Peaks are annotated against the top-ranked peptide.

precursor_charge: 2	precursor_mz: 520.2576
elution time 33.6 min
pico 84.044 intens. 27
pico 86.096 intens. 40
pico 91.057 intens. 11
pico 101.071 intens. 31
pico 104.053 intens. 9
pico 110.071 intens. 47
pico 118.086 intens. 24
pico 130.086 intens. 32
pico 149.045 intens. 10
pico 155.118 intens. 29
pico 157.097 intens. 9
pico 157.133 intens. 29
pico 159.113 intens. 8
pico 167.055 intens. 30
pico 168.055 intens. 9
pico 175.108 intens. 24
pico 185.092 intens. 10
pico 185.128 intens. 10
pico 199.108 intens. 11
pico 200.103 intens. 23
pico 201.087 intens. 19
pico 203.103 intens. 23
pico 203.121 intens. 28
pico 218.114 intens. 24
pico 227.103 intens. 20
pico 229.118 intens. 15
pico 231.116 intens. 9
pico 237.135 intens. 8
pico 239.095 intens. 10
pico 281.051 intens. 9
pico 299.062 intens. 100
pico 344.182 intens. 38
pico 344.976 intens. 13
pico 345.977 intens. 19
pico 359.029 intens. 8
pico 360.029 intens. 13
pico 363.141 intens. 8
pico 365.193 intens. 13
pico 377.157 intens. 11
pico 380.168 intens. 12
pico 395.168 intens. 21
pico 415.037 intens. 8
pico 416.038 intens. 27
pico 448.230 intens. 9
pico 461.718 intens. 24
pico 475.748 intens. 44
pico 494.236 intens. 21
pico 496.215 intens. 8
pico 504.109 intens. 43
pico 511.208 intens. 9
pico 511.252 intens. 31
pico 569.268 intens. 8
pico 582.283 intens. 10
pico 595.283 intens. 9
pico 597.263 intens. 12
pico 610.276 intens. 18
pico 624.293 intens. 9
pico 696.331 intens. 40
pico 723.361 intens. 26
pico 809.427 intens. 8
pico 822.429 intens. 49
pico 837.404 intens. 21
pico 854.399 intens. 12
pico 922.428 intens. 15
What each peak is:
84.044	immonium E-18
101.071	immonium Q
110.071	immonium H
118.086	y1
175.108	a2
185.092	b2-18
203.103	b2
229.118	y2-18
344.182	y3
365.193	int(QHV)
377.157	int(EQH-18)
395.168	int(EQH)
461.718	b8^2
494.236	int(EQHV)
496.215	int(TEQH)
511.252	precursor-18^2
569.268	a5
597.263	b5
696.331	b6
837.404	y7
922.428	b8
Candidate peptides:
1. TTEQHVPEV | 99%
PTMs: none
Molecular formula: C44H70N12O17
Monoisotopic mass: 1038.4982 Da
Mass error: +2.4 ppm
Share of listed intensity explained: 36%
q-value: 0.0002
Protein match: SNRPN upstream reading frame protein (SNURF, Q9Y675)
Observed mass: 1038.501 Da
Order taken from the database: E3-H5, P7-E8
Another precursor seems to contribute: VMQNHIVQA (2+), giving y2 218.114, b2 231.116, b5 610.276, b6 723.361, y7 809.427, b7 822.429

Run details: The sample under study is from Homo sapiens. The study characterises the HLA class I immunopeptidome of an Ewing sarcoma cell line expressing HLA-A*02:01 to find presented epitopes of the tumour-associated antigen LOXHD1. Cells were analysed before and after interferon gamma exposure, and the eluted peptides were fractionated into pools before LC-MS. Conditions of this sample: run type: fraction series; strain: SK-N-MC expressing HLA-A*02:01; material: cells; health: Ewing sarcoma; treatment: interferon gamma; dose: 100 IU/mL; time: 24 h; extract: HLA class I peptides (bb7.2 immunoprecipitation); fraction: 2. No protease step here; the peptides were measured undigested. The peptide ions were fragmented by HCD; the mass spectrometer was Orbitrap Fusion.